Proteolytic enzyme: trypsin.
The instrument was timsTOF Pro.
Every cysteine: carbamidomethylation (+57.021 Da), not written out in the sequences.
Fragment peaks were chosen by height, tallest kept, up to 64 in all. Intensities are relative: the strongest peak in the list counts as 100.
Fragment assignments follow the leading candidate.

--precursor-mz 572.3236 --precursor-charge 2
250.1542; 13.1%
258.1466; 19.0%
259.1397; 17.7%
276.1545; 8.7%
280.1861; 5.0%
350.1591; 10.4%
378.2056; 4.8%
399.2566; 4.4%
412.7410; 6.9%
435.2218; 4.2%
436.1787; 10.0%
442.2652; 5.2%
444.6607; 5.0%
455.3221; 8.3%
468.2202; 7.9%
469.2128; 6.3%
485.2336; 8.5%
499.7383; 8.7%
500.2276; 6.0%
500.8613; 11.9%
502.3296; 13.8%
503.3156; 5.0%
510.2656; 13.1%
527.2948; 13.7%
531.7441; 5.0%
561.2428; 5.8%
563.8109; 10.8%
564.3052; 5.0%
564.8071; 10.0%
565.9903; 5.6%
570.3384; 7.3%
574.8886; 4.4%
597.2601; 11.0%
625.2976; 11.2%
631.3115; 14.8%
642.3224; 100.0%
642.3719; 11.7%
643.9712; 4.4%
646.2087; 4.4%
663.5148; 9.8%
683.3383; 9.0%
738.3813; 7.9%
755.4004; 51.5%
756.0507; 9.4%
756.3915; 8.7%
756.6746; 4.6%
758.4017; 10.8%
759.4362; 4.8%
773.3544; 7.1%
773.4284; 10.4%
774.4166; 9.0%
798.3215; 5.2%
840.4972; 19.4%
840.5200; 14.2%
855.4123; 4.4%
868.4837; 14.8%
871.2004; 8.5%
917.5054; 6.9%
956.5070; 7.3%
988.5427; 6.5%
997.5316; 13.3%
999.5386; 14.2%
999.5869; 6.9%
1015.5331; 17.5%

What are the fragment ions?
* 258.1466 = y2-H2O
* 276.1545 = y2
* 378.2056 = b6^2+
* 502.3296 = y4
* 510.2656 = b4-NH3
* 527.2948 = b4
* 563.8109 = precursor-NH3^2+
* 625.2976 = b5-NH3
* 642.3224 = b5
* 738.3813 = b6-NH3
* 755.4004 = b6
* 840.4972 = a7
* 868.4837 = b7
* 997.5316 = b8

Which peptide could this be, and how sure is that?
RIEQDLLEK
Chance of being right: 0.98

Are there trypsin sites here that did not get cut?
missed=1; after R1.

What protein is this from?
Nexilin F-actin binding protein (NEXN, A0AC11C2V9), residues 128 to 136 (not unique: other genes encoding it, 1).

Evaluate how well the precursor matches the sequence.
The mass error is +2.7 ppm, as the calculated m/z is 572.3220.